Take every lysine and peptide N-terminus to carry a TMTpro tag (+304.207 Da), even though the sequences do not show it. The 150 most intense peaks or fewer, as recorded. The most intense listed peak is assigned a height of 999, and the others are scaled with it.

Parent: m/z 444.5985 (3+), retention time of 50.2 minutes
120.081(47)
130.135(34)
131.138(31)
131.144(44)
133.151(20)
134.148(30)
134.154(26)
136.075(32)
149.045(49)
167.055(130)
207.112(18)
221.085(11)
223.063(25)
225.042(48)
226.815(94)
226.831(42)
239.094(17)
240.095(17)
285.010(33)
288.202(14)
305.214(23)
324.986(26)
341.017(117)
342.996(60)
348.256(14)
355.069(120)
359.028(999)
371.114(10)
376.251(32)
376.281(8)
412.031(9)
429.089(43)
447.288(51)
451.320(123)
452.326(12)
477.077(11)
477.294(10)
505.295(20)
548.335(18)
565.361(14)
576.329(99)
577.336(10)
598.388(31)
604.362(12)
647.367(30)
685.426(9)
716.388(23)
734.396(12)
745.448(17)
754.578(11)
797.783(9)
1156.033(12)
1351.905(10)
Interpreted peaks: {"120.081": "Imm-F", "130.135": "reporter ion", "131.138": "reporter ion", "131.144": "reporter ion", "133.151": "reporter ion", "134.148": "reporter ion", "134.154": "reporter ion", "305.214": "whole tag", "348.256": "a1", "376.251": "b1", "447.288": "b2", "451.320": "y1", "452.326": "y1 iso1", "548.335": "a3", "576.329": "b3", "577.336": "b3 iso1", "598.388": "y2", "647.367": "b4", "685.426": "y3", "716.388": "b5-H2O", "734.396": "b5"}
Best hit: AAEASFK (very strong)
Formula: C48[13C]14H100N10[15N]4O17
Matched intensity: 26%
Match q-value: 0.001

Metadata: The analysed material came from Bdellovibrio bacteriovorus HD100. Conditions of this sample: strain: HD100 and K-12 MG1655; material: cell pellet; genotype: wild type; medium: Ca/HEPES buffer. The digestion used trypsin. Measured on Orbitrap Fusion Lumos.